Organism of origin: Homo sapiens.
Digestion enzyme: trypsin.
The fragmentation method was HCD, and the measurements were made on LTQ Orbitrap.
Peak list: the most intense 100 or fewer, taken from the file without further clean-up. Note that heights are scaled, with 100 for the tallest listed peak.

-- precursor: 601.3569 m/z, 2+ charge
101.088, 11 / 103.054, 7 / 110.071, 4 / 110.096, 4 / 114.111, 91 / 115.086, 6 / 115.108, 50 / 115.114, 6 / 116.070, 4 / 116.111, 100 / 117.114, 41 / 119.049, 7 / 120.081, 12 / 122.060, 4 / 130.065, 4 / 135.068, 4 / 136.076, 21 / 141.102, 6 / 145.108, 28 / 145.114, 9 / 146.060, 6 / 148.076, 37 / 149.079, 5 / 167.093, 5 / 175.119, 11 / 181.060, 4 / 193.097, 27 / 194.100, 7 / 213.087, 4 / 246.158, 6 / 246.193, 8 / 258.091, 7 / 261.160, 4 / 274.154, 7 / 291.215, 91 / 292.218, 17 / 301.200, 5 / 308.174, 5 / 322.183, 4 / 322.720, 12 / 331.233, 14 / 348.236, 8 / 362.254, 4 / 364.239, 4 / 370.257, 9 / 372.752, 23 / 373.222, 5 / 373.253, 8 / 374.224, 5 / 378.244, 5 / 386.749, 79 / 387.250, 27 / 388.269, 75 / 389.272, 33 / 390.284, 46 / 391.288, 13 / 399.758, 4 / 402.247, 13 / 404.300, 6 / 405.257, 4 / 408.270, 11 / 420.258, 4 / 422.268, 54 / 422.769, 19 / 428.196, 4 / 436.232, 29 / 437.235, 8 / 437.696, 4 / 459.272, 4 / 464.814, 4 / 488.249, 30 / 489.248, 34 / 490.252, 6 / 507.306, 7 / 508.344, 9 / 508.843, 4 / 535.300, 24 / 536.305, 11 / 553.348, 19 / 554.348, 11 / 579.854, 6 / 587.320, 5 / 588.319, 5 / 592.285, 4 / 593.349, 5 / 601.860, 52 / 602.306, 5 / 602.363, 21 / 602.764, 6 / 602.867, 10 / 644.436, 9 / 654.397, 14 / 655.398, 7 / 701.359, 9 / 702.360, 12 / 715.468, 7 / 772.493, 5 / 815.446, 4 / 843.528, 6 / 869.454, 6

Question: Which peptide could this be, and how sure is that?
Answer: {"[iTRAQ4plex]-EVDVNLPK[iTRAQ4plex]": "99%"}

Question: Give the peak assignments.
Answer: [(291.215, "y1"), (388.269, "y2"), (274.154, "b1"), (373.222, "b2"), (488.249, "b3"), (587.320, "b4"), (701.359, "b5"), (370.257, "y2-H2O"), (246.158, "a1"), (145.108, "intact tag"), (114.111, "reporter ion"), (115.108, "reporter ion"), (115.114, "reporter ion"), (116.111, "reporter ion"), (117.114, "reporter ion"), (292.218, "y1 13C"), (389.272, "y2 13C")]

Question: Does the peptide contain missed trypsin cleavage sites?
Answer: Missed sites: 0.